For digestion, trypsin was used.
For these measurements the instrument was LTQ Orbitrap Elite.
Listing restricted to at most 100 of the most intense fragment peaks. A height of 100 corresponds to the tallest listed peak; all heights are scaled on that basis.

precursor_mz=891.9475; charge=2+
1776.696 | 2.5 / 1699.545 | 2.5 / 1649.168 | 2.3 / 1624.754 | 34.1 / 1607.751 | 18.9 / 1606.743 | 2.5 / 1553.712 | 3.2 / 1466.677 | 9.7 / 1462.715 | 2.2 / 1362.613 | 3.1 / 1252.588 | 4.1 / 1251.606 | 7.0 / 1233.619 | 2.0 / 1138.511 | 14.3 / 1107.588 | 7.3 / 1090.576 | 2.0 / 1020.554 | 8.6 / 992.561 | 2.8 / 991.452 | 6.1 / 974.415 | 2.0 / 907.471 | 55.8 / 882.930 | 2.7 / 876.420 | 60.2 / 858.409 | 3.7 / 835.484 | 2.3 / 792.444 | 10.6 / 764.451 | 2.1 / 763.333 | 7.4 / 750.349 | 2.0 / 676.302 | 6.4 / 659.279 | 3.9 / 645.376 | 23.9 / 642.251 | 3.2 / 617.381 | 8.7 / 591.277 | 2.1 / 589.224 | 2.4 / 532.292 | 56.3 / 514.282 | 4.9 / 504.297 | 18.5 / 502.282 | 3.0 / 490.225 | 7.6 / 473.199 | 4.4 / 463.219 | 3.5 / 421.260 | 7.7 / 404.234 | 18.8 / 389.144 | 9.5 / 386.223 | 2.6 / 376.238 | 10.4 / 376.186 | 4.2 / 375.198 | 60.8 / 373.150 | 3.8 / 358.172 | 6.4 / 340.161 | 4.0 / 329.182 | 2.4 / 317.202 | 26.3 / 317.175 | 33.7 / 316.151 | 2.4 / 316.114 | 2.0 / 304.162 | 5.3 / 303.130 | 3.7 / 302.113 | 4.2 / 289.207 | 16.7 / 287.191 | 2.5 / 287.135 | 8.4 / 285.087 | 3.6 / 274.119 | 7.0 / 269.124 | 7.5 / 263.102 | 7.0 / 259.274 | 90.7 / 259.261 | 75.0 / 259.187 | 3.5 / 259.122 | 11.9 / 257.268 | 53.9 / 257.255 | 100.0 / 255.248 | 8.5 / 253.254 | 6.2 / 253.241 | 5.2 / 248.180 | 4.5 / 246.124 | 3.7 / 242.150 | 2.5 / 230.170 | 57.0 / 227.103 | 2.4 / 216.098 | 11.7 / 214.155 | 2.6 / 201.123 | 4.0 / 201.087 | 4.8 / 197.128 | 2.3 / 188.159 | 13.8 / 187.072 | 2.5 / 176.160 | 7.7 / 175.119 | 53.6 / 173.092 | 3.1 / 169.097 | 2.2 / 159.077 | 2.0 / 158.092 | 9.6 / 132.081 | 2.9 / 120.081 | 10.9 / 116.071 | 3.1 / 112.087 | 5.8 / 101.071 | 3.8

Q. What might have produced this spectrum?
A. [TMT6plex]-SSQIFDLSWDAER - almost certain

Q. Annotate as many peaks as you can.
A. imm. Q = 101.071 | imm. R-NH3 = 112.087 | imm. F = 120.081 | y1-NH3+ = 158.092 | internal-DA-CO = 159.077 | internal-AE-CO = 173.092 | y1+ = 175.119 | internal-DA = 187.072 | internal-AE = 201.087 | internal-LS = 201.123 | internal-QI-CO = 214.155 | internal-SQ = 216.098 | cleaved tag = 230.170 | internal-QI = 242.150 | internal-SW-CO = 246.124 | internal-FD = 263.102 | internal-SW = 274.119 | y2-NH3+ = 287.135 | a1+ = 289.207 | internal-WD = 302.113 | y2+ = 304.162 | internal-DAE = 316.114 | internal-DLS = 316.151 | b1+ = 317.202 | internal-SQI = 329.182 | y3-NH3+ = 358.172 | internal-WDA = 373.150 | y3+ = 375.198 | internal-IFD = 376.186 | a2+ = 376.238 | b2-H2O+ = 386.223 | internal-SWD = 389.144 | b2+ = 404.234 | internal-FDLS = 463.219 | y4-NH3+ = 473.199 | y4+ = 490.225 | a3+ = 504.297 | b3-H2O+ = 514.282 | b3+ = 532.292 | a4+ = 617.381 | b4+ = 645.376 | y5-NH3+ = 659.279 | y5+ = 676.302 | y6+ = 763.333 | a5+ = 764.451 | b5+ = 792.444 | y7-H2O+ = 858.409 | y7+ = 876.420 | b6+ = 907.471 | y8-NH3+ = 974.415 | y8+ = 991.452 | a7+ = 992.561 | b7+ = 1020.554 | b8+ = 1107.588 | y9+ = 1138.511 | y10+ = 1251.606 | b11-NH3+ = 1462.715 | y12+ = 1466.677

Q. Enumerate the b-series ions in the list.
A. b1, b2, b3, b4, b5, b6, b7 and b8.